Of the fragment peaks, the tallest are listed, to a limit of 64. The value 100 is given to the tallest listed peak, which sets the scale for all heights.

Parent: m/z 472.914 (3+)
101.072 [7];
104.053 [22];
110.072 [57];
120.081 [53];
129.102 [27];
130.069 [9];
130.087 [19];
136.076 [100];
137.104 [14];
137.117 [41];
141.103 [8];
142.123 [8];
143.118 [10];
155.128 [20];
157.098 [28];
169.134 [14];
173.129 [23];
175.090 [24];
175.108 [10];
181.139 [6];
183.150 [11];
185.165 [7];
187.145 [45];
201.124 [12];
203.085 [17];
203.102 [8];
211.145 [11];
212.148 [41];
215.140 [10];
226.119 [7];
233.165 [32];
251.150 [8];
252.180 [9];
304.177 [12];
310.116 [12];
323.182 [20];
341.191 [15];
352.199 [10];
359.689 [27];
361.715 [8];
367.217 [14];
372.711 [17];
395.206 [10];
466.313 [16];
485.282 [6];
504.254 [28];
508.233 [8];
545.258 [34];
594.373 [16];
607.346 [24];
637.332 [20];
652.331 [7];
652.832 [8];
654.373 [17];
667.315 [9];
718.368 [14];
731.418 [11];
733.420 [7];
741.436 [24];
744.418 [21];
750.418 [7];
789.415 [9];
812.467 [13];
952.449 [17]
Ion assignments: 155.128 (y1), 212.148 (y2), 341.191 (y3), 504.254 (y4), 667.315 (y5), 952.449 (y8), 545.258 (y9^2), 652.331 (y11^2), 215.140 (b2), 637.332 (b6), 750.418 (b7), 137.117 (y1-H2O), 323.182 (y3-H2O), 187.145 (a2), 310.116 (int HGD), 352.199 (int TIH), 110.072 (imm. H), 136.076 (imm. Y), 652.832 (y11^2 13C)
Leading candidate: LTIHGDLYYEGK[Label:13C(6)15N(2)]
How sure: 99%
Modified residues: a heavy SILAC label on K12
Chemical formula: C59[13C]6H97N13[15N]2O20
Monoisotopic mass: 1415.7176 Da
Explained intensity: 42%
Cleavages seen: 10 of 11
Source protein: Splicing factor 3B subunit 2 (SF3B2, Q13435)
Location: 584-595
Stretches of unproven order: G5-D6

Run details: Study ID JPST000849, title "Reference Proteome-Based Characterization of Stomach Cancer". Sample source (organism): Homo sapiens. Protein cleavage by trypsin. Instrument used: Q Exactive. Fragmentation used: HCD.